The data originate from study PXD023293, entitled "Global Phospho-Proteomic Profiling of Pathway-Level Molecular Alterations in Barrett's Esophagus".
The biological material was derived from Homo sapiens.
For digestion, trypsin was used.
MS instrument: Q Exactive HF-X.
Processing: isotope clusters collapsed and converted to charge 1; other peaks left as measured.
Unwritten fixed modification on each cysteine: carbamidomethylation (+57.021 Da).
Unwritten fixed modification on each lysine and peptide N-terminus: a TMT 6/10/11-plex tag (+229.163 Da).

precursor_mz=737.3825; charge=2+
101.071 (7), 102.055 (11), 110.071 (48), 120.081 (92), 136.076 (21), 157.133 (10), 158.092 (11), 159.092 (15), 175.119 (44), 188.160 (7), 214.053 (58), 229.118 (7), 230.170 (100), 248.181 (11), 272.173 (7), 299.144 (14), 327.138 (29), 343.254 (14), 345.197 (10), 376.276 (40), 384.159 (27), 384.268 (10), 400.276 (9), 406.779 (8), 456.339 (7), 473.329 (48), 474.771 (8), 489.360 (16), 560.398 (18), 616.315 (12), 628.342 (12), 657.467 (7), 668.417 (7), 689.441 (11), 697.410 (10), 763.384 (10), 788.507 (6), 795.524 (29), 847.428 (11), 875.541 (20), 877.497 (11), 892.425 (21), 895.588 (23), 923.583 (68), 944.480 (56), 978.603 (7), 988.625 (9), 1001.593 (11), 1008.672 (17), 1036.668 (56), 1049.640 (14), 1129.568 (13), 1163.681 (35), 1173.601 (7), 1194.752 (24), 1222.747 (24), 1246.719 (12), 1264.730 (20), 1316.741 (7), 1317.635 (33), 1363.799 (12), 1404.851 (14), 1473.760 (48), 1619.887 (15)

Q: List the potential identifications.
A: DAAEFELFFR
Estimated confidence: near certain

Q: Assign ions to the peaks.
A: 230.170 [cleaved tag], 120.081 [Imm-F], 1473.760 [prec], 175.119 [y1], 892.425 [b6], 1129.568 [y9], 616.315 [b4], 158.092 [y1-NH3], 102.055 [Imm-E], 763.384 [b5], 345.197 [b1]

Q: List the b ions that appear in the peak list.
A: b1, b4, b5 and b6.